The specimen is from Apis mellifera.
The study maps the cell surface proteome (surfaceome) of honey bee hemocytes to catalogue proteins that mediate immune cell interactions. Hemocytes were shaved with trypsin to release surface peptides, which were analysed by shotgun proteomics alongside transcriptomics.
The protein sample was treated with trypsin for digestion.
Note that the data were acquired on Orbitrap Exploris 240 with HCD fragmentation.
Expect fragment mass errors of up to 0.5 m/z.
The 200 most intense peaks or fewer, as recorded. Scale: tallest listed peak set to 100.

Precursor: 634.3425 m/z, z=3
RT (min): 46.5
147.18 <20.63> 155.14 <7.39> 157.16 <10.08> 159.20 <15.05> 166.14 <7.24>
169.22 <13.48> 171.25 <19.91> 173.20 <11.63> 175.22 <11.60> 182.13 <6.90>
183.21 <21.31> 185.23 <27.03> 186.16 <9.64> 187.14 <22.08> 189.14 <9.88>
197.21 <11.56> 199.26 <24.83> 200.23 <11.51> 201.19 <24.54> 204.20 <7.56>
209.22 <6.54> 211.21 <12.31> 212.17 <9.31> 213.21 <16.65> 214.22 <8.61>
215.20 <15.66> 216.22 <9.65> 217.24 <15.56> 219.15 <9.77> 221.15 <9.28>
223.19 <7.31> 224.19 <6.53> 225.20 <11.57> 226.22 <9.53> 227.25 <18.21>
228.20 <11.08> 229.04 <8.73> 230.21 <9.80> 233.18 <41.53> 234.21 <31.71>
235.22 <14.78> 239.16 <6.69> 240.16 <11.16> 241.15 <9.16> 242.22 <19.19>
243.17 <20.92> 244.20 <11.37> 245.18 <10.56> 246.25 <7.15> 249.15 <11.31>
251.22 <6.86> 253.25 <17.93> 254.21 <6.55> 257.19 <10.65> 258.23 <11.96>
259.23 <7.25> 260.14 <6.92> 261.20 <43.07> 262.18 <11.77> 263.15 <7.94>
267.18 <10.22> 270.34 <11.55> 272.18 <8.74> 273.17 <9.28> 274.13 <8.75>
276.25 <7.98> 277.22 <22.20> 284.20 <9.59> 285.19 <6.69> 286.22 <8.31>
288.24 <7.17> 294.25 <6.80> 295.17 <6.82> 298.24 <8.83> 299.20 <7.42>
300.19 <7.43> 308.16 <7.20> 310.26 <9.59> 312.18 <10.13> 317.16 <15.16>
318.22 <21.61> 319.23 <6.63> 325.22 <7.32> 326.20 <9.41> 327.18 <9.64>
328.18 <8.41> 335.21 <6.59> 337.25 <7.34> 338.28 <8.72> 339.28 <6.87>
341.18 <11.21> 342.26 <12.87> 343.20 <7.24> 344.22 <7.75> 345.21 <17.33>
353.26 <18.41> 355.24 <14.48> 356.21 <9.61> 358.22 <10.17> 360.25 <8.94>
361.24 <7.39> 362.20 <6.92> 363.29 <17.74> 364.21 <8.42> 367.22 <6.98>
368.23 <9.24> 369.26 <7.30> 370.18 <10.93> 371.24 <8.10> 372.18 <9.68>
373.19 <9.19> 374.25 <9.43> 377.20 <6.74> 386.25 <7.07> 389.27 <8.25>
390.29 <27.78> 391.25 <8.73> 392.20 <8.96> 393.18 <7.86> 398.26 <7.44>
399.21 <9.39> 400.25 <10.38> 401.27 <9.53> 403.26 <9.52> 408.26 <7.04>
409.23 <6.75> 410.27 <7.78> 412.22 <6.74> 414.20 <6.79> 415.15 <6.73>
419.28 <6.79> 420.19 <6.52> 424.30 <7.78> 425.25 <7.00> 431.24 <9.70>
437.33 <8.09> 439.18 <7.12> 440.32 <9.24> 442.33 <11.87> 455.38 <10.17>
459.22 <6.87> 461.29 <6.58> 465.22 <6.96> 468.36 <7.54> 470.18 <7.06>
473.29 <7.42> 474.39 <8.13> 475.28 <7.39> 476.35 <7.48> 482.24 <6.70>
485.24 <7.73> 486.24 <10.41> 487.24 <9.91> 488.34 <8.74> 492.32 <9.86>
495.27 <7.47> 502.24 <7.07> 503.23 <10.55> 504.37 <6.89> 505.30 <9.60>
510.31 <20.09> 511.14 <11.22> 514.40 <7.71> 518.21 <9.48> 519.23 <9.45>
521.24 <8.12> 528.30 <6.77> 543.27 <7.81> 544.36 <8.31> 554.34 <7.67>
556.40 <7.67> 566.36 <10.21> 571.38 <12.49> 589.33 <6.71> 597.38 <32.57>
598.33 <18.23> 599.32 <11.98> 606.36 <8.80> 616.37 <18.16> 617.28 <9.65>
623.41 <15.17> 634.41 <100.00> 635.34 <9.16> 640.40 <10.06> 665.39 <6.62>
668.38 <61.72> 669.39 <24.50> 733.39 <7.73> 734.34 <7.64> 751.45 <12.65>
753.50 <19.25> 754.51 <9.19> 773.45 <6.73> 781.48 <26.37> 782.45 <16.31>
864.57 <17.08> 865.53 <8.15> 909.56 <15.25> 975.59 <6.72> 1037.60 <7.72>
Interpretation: LRPDDALQQLQLFESK
ID confidence: 99%
Not ruled out: none found
Elemental formula: C84H137N23O27; Calculated mass: 1900.0054 Da; Precursor mass error: +0.1 ppm; Backbone bonds with an ion: 13 of 15; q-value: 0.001; Species: Apis mellifera; Measured neutral mass: 1900.006 Da; Peptide ends: one end was not made by the enzyme; Stretches of unproven order: L1-R2, P3-D4
Peak annotations:
y1 147.18
y2 234.21
a2 242.22
b2 270.34
y3 363.29
b4 482.24
y4 510.31
b5 597.38
y5 623.41
b6 668.38
b6 M+1 669.39
y6 751.45
b7 781.48
b7 M+1 782.45
y7 864.57
y7 M+1 865.53
b8 909.56
b9 1037.60